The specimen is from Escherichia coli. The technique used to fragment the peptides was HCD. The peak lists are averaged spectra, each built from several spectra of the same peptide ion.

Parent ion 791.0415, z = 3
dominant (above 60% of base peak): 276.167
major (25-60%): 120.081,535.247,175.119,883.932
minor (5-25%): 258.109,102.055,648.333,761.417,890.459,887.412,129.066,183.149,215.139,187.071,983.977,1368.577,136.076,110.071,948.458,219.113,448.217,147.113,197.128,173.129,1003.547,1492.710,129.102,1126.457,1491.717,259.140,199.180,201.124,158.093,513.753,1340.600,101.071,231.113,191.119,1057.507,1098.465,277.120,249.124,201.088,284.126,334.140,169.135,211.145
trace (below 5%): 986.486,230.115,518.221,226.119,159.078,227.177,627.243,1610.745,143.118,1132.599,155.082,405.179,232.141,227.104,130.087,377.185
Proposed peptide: AGEFAEPIC(cam)ELELELLSGDTR + a sodium ion in place of a proton (+21.982 Da) (site open)
How sure: secure, 99%
Organism: Escherichia coli
Fragment annotation: 276.167 is y(2); 120.081 is imm(F); 535.247 is y(5); 175.119 is y(1); 883.932 is y(15)^2+; 258.109 is b(3); 102.055 is imm(E); 648.333 is y(6); 761.417 is y(7); 890.459 is y(8); 129.066 is b(2); 183.149 is internal PI-28; 187.071 is internal GE; 983.977 is y(17)^2+; 1368.577 is b(12); 948.458 is y(16)^2+; 219.113 is internal FA; 448.217 is y(4); 173.129 is internal LS-28; 1003.547 is y(9); 1126.457 is b(10); 259.140 is y(2)-17; 199.180 is internal LL-28; 201.124 is internal LS; 158.093 is y(1)-17; 1340.600 is a(12); 101.071 is a(2); 191.119 is internal FA-28; 1057.507 is y(18)^2+; 1098.465 is a(10); 277.120 is internal EF; 249.124 is internal EF-28; 201.088 is internal AE; 334.140 is internal GEF; 211.145 is internal PI; 230.115 is a(3); 518.221 is y(5)-17; 159.078 is internal GE-28; 227.177 is internal LL; 1132.599 is y(10); 405.179 is b(4); 227.104 is internal EP; 377.185 is a(4)